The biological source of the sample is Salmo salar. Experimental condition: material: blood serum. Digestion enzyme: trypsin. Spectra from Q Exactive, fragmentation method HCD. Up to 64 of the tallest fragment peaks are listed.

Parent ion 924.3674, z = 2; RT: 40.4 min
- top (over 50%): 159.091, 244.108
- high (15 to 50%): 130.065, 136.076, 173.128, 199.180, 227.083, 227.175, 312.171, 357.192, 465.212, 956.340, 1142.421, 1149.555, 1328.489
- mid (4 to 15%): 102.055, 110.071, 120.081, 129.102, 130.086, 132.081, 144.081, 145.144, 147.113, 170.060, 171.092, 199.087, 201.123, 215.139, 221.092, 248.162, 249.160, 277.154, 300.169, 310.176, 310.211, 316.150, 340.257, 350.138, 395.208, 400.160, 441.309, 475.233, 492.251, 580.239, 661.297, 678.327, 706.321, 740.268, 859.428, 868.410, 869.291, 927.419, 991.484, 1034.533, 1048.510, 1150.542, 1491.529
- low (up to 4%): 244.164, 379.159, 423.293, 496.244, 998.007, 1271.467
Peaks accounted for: E immonium (102.055) | y1-H2O (129.102) | y1-NH3 (130.086) | Y immonium (136.076) | y1 (147.113) | W immonium (159.091) | internal-YG (221.092) | b2 (244.108) | y2 (248.162) | internal-LY-CO (249.160) | internal-LY (277.154) | b3 (357.192) | y4 (465.212) | y5 (580.239) | a6 (678.327) | b6 (706.321) | y6 (740.268) | y8 (956.340) | y9 (1142.421) | y10 (1271.467) | y11 (1328.489)
Peptide candidates:
1. WGLYGEWSEC[Carbamidomethyl]DGC[Carbamidomethyl]TK: 0.99
Calculated monoisotopic mass: 1846.7291 Da
Backbone bonds with an ion: 11 of 14
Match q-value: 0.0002
Source protein: Complement component C7 (c7b, A0A1S3LH18)
Position in protein: 32-46
Species: Salmo salar